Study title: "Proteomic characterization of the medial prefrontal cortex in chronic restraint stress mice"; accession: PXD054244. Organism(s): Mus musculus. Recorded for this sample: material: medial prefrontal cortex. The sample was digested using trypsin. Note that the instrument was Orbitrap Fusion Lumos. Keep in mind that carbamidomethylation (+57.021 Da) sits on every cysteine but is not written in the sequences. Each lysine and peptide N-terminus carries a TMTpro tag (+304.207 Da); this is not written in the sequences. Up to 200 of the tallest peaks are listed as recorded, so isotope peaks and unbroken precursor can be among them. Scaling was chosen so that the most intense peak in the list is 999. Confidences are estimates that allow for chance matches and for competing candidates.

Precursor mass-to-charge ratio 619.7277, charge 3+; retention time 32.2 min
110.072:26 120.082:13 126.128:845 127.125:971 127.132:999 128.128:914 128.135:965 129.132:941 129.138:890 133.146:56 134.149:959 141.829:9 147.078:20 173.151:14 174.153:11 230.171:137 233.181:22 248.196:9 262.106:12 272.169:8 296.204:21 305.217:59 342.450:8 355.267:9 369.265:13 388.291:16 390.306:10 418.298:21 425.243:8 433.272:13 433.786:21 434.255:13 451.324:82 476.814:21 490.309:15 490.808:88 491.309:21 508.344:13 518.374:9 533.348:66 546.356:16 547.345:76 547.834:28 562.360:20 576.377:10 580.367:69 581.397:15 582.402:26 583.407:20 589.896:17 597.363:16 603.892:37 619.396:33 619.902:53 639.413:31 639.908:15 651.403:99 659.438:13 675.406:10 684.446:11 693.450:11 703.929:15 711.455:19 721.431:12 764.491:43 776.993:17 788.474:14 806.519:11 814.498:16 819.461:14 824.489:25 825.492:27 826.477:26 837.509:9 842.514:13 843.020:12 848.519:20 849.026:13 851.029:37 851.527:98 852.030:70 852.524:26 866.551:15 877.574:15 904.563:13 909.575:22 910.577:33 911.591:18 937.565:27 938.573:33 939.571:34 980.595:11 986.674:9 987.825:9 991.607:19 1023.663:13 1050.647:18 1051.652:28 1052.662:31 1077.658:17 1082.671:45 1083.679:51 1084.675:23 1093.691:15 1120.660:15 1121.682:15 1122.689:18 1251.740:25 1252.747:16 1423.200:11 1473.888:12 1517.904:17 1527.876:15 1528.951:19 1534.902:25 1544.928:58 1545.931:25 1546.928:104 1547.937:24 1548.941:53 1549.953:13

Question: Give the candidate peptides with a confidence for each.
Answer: KENLLAEK 0.99

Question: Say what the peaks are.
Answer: 126.128 (reporter); 127.125 (reporter); 127.132 (reporter); 128.128 (reporter); 128.135 (reporter); 129.132 (reporter); 129.138 (reporter); 133.146 (reporter); 134.149 (reporter); 305.217 (cleaved tag); 369.265 (b1^2); 433.786 (b2^2); 451.324 (y1); 490.808 (b3^2); 491.309 (b3^2 iso1); 547.345 (b4^2); 562.360 (y2-H2O); 580.367 (y2); 603.892 (b5^2); 639.413 (b6^2); 651.403 (y3); 703.929 (b7^2); 764.491 (y4); 866.551 (b2); 877.574 (y5); 980.595 (b3); 991.607 (y6); 1093.691 (b4); 1120.660 (y7)